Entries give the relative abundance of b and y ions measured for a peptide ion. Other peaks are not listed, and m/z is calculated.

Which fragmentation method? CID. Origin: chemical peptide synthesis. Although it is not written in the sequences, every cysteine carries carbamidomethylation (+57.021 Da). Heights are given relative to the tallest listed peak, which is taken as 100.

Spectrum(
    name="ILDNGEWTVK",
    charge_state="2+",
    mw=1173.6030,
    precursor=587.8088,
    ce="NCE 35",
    mz_array=np.array([227.175,246.181,342.202,347.229,456.245,474.725,513.267,531.267,533.308,642.309,662.351,719.372,828.389,833.415,929.436,948.442,1028.505,1061.526]),
    intensity_array=np.array([16.00,2.00,7.00,6.00,4.00,1.00,1.00,11.00,8.00,2.00,4.00,12.00,2.00,15.00,2.00,100.00,4.00,7.00]),
    ion=["b2","y2","b3","y3","b4","y8^2+","b5","y9^2+","y4","b6","y5","y6","b7","y7","b8","y8","b9","y9"]
)

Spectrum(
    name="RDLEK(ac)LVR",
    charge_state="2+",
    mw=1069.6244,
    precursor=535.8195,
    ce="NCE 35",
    mz_array=np.array([175.119,257.635,272.135,274.187,342.687,385.219,387.271,399.229,400.255,448.764,514.262,557.377,684.367,686.420,797.452,799.504,896.520,914.531]),
    intensity_array=np.array([37.99,11.00,29.00,6.00,15.00,9.00,9.00,4.00,1.00,3.00,64.01,74.02,37.99,16.00,58.01,64.99,100.00,48.00]),
    ion=["y1","b4^2+","b2","y2","b5^2+","b3","y3","b6^2+","y6^2+","b7^2+","b4","y4","b5","y5","b6","y6","b7","y7"]
)

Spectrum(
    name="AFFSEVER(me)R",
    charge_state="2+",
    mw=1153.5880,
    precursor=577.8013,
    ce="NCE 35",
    mz_array=np.array([175.119,219.113,287.177,345.236,351.698,366.181,395.214,453.213,468.749,474.278,542.283,573.347,582.256,681.324,702.389,789.421,810.367,936.490,980.484]),
    intensity_array=np.array([18.99,22.00,13.00,100.00,2.00,12.00,10.00,10.00,36.01,6.00,18.99,1.00,4.00,14.00,3.00,9.00,27.00,6.00,42.99]),
    ion=["y1","b2","y4^2+","y2","y5^2+","b3","y6^2+","b4","y7^2+","y3","y8^2+","y4","b5","b6","y5","y6","b7","y7","b8"]
)

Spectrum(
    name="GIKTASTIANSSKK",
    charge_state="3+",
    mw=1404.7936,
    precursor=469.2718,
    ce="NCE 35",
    mz_array=np.array([147.113,171.113,225.140,275.208,282.161,299.208,317.680,362.240,374.222,386.732,400.255,422.250,424.745,449.272,503.780,522.788,554.304,558.325,563.315,566.304,618.351,630.351,634.352,659.372,674.893,747.436,772.456,843.493,848.484,935.516,1131.600]),
    intensity_array=np.array([6.06,3.03,3.03,6.06,9.09,4.54,22.73,7.57,22.73,7.57,12.12,6.06,15.15,30.30,9.09,3.03,30.30,10.61,62.11,6.06,9.09,28.78,100.00,50.00,1.52,12.12,24.24,4.54,3.03,3.03,3.03]),
    ion=["y1","b2","y4^2+","y2","y5^2+","b3","y6^2+","y3","y7^2+","b8^2+","b4","b9^2+","y8^2+","y4","y10^2+","b11^2+","y11^2+","b6","y5","b12^2+","y12^2+","b13^2+","y6","b7","y13^2+","y7","b8","b9","y8","y9","b12"]
)

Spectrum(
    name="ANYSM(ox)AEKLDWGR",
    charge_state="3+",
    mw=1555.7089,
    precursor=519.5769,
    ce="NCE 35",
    mz_array=np.array([175.119,186.087,232.140,349.151,387.716,418.220,436.183,452.238,456.200,487.756,512.742,533.247,561.274,570.255,583.218,604.790,646.331,654.255,663.295,686.322,691.806,743.343,783.298]),
    intensity_array=np.array([2.94,7.35,2.94,4.41,7.35,11.77,1.47,4.41,5.88,13.23,2.94,10.30,20.59,13.23,1.47,36.77,4.41,7.35,2.94,100.00,2.94,7.35,2.94]),
    ion=["y1","b2","y2","b3","y6^2+","y3","b4","y7^2+","b8^2+","y8^2+","b9^2+","y4","y9^2+","b10^2+","b5","y10^2+","y5","b6","b11^2+","y11^2+","b12^2+","y12^2+","b7"]
)

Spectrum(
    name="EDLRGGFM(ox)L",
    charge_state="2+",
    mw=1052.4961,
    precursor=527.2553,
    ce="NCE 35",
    mz_array=np.array([245.077,279.137,405.221,426.206,461.708,462.734,483.227,514.262,540.249,628.305,696.350,775.373,809.434,922.409]),
    intensity_array=np.array([3.64,25.46,5.45,10.91,100.00,34.55,5.45,10.91,12.73,3.64,10.91,18.18,9.09,10.91]),
    ion=["b2","y2","y7^2+","y3","b8^2+","y8^2+","y4","b4","y5","b6","y6","b7","y7","b8"]
)

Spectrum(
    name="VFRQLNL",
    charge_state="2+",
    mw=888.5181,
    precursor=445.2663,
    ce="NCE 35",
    mz_array=np.array([132.102,246.145,247.144,322.698,359.229,379.719,395.732,403.245,487.287,531.304,643.389,644.388,758.431,790.457]),
    intensity_array=np.array([6.00,37.99,21.00,6.00,5.00,95.02,3.00,16.00,7.00,11.00,52.98,100.00,37.01,11.00]),
    ion=["y1","y2","b2","b5^2+","y3","b6^2+","y6^2+","b3","y4","b4","y5","b5","b6","y6"]
)

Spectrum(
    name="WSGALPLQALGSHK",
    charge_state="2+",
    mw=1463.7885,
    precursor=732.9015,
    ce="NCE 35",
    mz_array=np.array([274.119,284.172,331.140,371.204,402.177,427.248,428.225,475.775,515.261,532.317,541.309,596.346,612.314,639.862,659.849,725.398,740.405,853.457,924.494,950.542,1037.578,1063.626,1094.599,1134.663,1191.684,1278.716,1318.690]),
    intensity_array=np.array([2.00,2.00,2.00,2.00,5.00,3.00,7.00,6.00,22.00,2.00,4.00,18.99,7.00,8.00,2.00,2.00,1.00,9.00,1.00,100.00,4.00,13.00,1.00,2.00,4.00,1.00,2.00]),
    ion=["b2","y2","b3","y3","b4","y8^2+","y4","y9^2+","b5","y10^2+","y5","y12^2+","b6","y13^2+","b13^2+","b7","y7","b8","b9","y9","b10","y10","b11","y11","y12","y13","b13"]
)

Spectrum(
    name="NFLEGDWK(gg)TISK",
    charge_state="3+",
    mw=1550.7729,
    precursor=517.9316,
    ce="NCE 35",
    mz_array=np.array([234.145,262.119,345.711,347.229,375.203,438.751,448.277,504.245,524.775,589.296,645.838,676.294,690.414,719.372]),
    intensity_array=np.array([14.00,8.00,1.00,1.00,3.00,4.00,5.00,1.00,2.00,15.00,100.00,1.00,1.00,3.00]),
    ion=["y2","b2","y5^2+","y3","b3","y6^2+","y4","b4","y8^2+","y9^2+","y10^2+","b6","y5","y11^2+"]
)